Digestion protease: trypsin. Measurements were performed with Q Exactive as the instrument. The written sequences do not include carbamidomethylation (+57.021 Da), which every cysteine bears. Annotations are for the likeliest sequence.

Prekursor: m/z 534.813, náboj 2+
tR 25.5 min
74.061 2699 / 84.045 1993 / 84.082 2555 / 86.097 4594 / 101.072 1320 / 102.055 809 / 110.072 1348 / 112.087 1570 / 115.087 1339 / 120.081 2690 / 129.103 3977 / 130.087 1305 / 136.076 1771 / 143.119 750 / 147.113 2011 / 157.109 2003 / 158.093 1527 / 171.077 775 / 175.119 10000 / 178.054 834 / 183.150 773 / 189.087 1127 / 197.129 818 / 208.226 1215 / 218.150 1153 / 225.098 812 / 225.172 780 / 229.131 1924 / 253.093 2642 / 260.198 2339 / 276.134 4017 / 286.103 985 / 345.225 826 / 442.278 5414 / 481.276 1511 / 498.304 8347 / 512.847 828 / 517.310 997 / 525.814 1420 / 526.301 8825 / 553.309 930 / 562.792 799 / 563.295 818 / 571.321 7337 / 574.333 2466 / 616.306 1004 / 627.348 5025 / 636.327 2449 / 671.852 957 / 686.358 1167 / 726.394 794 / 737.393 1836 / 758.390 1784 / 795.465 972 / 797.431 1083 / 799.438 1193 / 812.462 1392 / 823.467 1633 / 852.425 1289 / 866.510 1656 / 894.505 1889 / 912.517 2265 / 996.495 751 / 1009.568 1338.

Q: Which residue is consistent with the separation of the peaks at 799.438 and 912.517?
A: The separation is 113.079, consistent with leucine or isoleucine (L/I) at residue mass 113.084.

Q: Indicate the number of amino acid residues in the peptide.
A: It has 9 residues.

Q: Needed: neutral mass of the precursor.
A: Using (m/z − 1.00728) × 2, the mass is 1067.611 Da.

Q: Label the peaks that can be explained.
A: {"imm. L/I": 86.097, "imm. R-NH3": 112.087, "y1-H2O": 157.109, "y1-NH3": 158.093, "y1": 175.119, "b4-NH3": 481.276, "b4": 498.304, "precursor-NH3++": 526.301, "y5-H2O": 553.309, "y5": 571.321, "y7": 799.438, "a8": 866.510, "b8": 894.505, "y8": 912.517}

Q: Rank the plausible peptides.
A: RLIDADPIR
ID confidence: 0.90